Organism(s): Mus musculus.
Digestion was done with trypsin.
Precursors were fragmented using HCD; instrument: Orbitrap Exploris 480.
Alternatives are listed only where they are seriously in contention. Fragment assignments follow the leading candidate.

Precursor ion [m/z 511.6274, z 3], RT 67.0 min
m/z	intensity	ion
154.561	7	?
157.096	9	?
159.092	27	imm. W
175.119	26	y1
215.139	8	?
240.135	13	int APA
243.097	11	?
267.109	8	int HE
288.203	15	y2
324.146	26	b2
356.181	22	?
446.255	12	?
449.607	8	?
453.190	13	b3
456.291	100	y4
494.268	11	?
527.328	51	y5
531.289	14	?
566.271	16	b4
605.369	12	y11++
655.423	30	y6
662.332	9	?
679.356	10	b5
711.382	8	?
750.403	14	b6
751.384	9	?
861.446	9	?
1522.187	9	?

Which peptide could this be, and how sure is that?
WHELLAQKAPALR
ID confidence: confident, 99%
Competing matches: none

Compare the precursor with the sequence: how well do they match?
theoretical_mz=511.6281; error=-1.3 ppm.